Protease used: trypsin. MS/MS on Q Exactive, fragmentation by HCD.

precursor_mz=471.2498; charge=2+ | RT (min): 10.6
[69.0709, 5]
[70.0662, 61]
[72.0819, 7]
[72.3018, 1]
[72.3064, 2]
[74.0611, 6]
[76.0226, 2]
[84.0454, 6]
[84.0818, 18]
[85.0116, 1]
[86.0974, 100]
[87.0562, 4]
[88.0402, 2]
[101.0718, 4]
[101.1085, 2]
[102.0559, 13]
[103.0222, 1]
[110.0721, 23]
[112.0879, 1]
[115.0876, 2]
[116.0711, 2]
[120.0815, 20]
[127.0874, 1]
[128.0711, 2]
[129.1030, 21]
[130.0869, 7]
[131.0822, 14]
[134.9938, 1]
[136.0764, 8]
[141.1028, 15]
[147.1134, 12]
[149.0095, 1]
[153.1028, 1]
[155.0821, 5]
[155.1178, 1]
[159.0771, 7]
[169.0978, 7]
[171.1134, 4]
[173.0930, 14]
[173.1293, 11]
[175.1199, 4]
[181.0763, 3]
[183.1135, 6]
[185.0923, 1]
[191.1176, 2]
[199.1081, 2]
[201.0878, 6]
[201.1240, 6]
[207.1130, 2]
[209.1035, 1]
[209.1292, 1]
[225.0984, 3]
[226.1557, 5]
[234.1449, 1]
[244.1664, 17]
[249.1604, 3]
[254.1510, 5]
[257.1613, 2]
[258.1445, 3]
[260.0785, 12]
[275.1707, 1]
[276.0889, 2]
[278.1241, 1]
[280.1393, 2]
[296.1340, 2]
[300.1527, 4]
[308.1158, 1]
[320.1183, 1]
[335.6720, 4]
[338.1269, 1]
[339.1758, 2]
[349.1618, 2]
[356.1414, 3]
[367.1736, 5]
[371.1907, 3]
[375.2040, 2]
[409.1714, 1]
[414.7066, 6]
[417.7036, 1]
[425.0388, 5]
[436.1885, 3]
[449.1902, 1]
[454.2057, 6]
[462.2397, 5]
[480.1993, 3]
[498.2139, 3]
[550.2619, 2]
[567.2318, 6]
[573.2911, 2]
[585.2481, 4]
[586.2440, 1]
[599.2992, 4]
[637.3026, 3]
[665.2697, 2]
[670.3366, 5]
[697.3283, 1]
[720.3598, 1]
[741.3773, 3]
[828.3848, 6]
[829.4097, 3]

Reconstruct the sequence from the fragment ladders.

The neutral mass is 940.485 Da for the 2+ precursor at m/z 471.2498.

Start at 19.018 (water plus a proton) and follow the y series from the C-terminus:
y1 147.1134: +128.0956 = K
y2 244.1664: +97.0530 = P
y3 375.2040: +131.0376 = M
y4 462.2397: +87.0357 = S
y5 599.2992: +137.0595 = H
y6 670.3366: +71.0374 = A
y7 741.3773: +71.0407 = A
Between the last y ion and the whole peptide (MH+): 200.12 = a gap consistent with L/I + S, or T + V

From these steps alone: [200.12 Da]AAHSMPK.

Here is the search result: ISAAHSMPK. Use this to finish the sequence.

200.12 Da is IS, whose residues add up to 200.116.
Whole peptide: calculated 940.480 Da, measured 940.485.

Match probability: 0.99
Ion assignments:
y1 +K: 147.1134
y2 +P: 244.1664
y3 +M: 375.2040
y4 +S: 462.2397
y5 +H: 599.2992
y5²⁺: 300.1527
y6 +A: 670.3366
y6²⁺: 335.6720
y7 +A: 741.3773
y7²⁺: 371.1907
y8²⁺ +S: 414.7066
b2 +IS: 201.1240
y1-H2O: 129.1030
y1-NH3: 130.0869
y2-H2O: 226.1557
b2-H2O: 183.1135
b3-H2O: 254.1510
a2: 173.1293
internal SA-CO: 131.0822
internal SA: 159.0771
internal AH: 209.1035
internal HS: 225.0984
internal AHS-H2O: 278.1241
internal AAH: 280.1393
internal AHS: 296.1340
internal HSM-H2O: 338.1269
internal HSM: 356.1414
internal SAAH: 367.1736
imm. P: 70.0662
imm. K-NH3: 84.0818
imm. L/I: 86.0974
imm. K: 101.1085
imm. H: 110.0721